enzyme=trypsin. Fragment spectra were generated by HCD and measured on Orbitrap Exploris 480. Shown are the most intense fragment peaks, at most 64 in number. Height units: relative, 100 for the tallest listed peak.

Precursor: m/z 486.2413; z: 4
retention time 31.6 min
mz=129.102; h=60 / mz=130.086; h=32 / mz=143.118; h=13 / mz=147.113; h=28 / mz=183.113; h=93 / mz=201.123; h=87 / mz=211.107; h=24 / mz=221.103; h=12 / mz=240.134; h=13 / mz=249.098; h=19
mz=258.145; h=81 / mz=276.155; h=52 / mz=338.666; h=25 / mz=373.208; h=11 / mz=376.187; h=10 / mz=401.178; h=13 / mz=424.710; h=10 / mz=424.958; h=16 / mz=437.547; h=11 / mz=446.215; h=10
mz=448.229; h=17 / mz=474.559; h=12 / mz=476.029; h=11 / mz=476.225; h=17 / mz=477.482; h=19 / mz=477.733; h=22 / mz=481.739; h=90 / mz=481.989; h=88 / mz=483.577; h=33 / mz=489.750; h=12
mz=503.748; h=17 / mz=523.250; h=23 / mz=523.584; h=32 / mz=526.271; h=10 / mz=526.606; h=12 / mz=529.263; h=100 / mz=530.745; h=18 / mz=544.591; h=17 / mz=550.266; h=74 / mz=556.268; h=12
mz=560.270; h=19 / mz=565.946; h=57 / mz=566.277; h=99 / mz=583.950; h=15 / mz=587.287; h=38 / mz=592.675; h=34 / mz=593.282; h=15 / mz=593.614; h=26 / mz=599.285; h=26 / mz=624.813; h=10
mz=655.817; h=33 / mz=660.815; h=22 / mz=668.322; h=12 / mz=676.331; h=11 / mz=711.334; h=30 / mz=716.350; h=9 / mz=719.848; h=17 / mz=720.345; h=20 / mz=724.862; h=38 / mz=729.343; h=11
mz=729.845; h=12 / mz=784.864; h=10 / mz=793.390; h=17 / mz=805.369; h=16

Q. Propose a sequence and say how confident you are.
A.
1. EVQHLRTC(cam)IEERDEK - 99%

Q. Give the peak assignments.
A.
- y12+++, 529.263
- precursor-H2O++++, 481.739
- precursor-NH3++++, 481.989
- a2, 201.123
- y2-H2O, 258.145
- y1-H2O, 129.102
- y2, 276.155
- y11++, 724.862
- y11+++, 483.577
- y1-NH3, 130.086
- y1, 147.113
- b14+++, 599.285
- y5++, 338.666
- b2-H2O, 211.107
- y8-H2O++, 530.745
- b4-H2O, 476.225
- y12++, 793.390
- b8-H2O++, 503.748
- y6, 805.369
- ERD internal, 401.178
- y10++, 668.322
- b13+++, 556.268
- b6-H2O++, 373.208
- y5, 676.331
- b10-H2O++, 624.813
- y11-NH3++, 716.350

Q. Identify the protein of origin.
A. Kinesin-like protein KIF20B isoform X1 (LOC113499871, A0A7E5W7P1), residues 599 to 613.